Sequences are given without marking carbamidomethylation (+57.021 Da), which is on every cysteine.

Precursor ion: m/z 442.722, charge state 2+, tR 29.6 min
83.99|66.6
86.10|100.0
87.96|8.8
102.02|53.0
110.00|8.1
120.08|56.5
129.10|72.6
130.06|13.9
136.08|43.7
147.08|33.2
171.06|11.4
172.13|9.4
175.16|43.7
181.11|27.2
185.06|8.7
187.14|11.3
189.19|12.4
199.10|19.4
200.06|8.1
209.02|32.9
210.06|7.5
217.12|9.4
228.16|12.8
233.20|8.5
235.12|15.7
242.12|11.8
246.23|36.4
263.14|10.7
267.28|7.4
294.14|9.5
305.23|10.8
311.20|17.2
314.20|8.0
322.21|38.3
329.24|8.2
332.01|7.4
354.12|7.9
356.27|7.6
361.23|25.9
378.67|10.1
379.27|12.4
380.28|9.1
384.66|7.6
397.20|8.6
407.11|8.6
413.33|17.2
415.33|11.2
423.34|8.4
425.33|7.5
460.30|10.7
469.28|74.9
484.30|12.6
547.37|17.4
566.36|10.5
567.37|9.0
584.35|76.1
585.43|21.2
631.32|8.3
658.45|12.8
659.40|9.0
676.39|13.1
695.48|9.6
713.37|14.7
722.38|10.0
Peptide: [-17.0265]-QPESVDVK, probability 99%
Modifications: cyclisation to pyroglutamate on the N-terminus
Bond coverage: 6 of 7
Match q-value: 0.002
Measured neutral mass: 883.429 Da
Residues the ladder does not order: Q1-P2
Fragment ions:
mz,ion
129.10,y(1)-H2O
83.99,a(1)
246.23,y(2)
147.08,y(1)
209.02,b(2)
181.11,a(2)
361.23,y(3)
547.37,y(5)
676.39,y(6)
228.16,y(2)-H2O
460.30,y(4)
407.11,b(4)-H2O
425.33,b(4)

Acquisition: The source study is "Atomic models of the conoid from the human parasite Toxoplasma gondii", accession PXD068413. Sample species: Toxoplasma gondii. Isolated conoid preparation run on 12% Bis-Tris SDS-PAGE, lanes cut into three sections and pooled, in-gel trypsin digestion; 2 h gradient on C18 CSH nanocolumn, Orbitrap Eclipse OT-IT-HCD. Cleaved with trypsin. Instrument: Orbitrap Eclipse. MS2 resolution: low (0.5 m/z tolerance).